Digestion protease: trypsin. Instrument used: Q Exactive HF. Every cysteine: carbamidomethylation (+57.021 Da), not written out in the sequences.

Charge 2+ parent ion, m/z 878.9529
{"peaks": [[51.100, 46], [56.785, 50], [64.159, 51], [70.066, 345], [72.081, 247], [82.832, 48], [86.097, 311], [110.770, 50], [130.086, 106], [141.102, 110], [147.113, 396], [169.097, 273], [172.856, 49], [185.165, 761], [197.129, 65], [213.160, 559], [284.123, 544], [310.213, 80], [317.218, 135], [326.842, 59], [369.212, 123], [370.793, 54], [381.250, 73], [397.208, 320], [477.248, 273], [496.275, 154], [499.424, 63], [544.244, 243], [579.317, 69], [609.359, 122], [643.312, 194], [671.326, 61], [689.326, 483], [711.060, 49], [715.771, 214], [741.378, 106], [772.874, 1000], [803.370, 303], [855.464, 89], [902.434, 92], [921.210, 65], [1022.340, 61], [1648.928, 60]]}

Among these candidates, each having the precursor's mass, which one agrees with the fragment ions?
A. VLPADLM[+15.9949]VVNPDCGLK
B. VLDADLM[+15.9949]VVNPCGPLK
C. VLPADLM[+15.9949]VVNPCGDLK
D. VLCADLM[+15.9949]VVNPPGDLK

Candidate A, VLPADLM[+15.9949]VVNPDCGLK. b and y ions matched in the spectrum: 13 for A, 3 for B, 11 for C and 3 for D.

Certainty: 99%
Explained peaks: immonium P (70.07); immonium V (72.08); immonium L/I (86.10); y1-NH3 (130.09); int. PA-CO (141.10); y1 (147.11); int. PA (169.10); a2 (185.17); b2 (213.16); int. PAD (284.12); b3 (310.21); y3 (317.22); b4 (381.25); int. LPAD (397.21); y4 (477.25); b5 (496.28); int. PADLM[+15.9949] (544.24); b6 (609.36); int. PADLM[+15.9949]V (643.31); y6 (689.33); y14++ (772.87); y7 (803.37); b8 (855.46); y8 (902.43)